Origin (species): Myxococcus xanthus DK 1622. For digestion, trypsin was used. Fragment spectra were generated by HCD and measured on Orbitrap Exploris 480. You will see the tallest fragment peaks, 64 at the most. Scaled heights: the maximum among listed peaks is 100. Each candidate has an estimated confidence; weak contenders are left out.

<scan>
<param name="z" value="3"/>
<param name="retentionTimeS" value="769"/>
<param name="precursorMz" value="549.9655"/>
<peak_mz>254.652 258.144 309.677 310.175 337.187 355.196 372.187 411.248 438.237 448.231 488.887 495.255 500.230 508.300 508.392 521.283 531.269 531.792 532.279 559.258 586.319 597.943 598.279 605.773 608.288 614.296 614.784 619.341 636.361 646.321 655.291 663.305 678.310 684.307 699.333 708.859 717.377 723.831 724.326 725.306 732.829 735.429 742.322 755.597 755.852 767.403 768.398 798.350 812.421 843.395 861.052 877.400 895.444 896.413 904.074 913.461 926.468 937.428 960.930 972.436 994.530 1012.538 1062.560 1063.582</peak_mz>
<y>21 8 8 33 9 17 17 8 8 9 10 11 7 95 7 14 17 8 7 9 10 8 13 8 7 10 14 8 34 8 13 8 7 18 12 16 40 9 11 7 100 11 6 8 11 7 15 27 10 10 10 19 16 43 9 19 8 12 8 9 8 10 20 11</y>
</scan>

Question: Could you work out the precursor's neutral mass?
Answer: The expression (m/z − 1.00728) × 3 evaluates to 1646.875 Da.

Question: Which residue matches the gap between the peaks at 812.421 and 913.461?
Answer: That is a gap of 101.040, so it matches threonine (T) (residue mass 101.048).

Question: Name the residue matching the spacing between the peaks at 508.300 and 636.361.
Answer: Spacing 128.061 -> glutamine (Q), residue mass 128.059.

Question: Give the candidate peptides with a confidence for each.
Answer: TLGAKDPETVQPHVR
Chance of being right: 0.99

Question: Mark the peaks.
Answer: 254.652 y4(2+), 372.187 int(GAKD), 411.248 y3, 448.231 b9-H2O(2+), 508.300 y4, 531.792 y9(2+), 586.319 b6, 619.341 y5-NH3, 636.361 y5, 708.859 y13-NH3(2+), 717.377 y13(2+), 735.429 y6, 812.421 b8, 895.444 b9-H2O, 913.461 b9, 994.530 b10-H2O, 1012.538 b10, 1062.560 y9

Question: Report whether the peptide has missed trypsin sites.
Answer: Yes, 1; the enzyme did not cut after K5.

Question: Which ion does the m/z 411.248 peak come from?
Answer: It is y3 at m/z 411.248: the last 3 residues (HVR), charge 1+.